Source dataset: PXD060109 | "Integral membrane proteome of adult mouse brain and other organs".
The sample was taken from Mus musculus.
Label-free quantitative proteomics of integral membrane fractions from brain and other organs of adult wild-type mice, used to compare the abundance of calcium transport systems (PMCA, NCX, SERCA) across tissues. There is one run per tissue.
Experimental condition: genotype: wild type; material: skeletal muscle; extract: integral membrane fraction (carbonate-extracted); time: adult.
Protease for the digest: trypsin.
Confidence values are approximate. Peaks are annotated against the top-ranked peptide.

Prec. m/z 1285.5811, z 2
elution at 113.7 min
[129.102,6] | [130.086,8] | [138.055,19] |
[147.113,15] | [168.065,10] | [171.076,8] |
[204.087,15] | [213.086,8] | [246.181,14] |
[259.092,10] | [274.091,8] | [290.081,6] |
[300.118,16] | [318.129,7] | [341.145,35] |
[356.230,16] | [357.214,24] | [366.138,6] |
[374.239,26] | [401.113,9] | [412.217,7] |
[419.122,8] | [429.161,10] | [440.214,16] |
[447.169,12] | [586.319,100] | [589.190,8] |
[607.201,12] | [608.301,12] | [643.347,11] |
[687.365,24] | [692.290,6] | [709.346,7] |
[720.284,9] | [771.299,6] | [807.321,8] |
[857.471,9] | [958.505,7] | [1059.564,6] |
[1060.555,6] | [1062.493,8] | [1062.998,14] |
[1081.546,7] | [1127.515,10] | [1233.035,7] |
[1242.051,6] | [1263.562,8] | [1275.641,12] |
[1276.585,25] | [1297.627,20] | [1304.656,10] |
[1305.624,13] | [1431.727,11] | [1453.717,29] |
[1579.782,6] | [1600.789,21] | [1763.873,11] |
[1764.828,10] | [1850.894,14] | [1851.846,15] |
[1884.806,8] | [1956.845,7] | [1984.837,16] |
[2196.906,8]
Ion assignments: 147.113 is y1 +K | 246.181 is y2 +V | 374.239 is y3 +Q | 586.319 is y5 +PD | 687.365 is y6 +T | 857.471 is y8 +GL | 958.505 is y9 +T | 1059.564 is y10 +T | 1297.627 is y12 +SE(na) | 1453.717 is y14 +GV | 1600.789 is y15 +F | 1763.873 is y16 +Y | 1850.894 is y17 +S | 1062.493 is y19 2+ +C(cam)L | 1242.051 is y22 2+ +TEE | 318.129 is b3 +STE | 447.169 is b4 +E | 607.201 is b5 +C(cam) | 720.284 is b6 +L | 807.321 is b7 +S | 1984.837 is b18 | 2196.906 is b20 +PD | 129.102 is y1-H2O | 130.086 is y1-NH3 | 356.230 is y3-H2O | 357.214 is y3-NH3 | 171.076 is b2-H2O | 300.118 is b3-H2O | 429.161 is b4-H2O | 589.190 is b5-H2O | 692.290 is a6 | 1956.845 is a18 | 1276.585 is precursor-H2O 2+ | 213.086 is PD internal | 259.092 is EE internal | 290.081 is EC(cam) internal | 341.145 is PDQ internal | 401.113 is EEC(cam)-H2O internal | 419.122 is EEC(cam) internal | 440.214 is PDQV internal | 1062.998 is y19 2+ 13C
Interpretation: STEEC(cam)LSYFGVSETTGLTPDQVK plus a sodium ion in place of a proton (+21.982 Da), site not determined, 90%
Protein's organism: Mus musculus | Observed mass: 2569.148 Da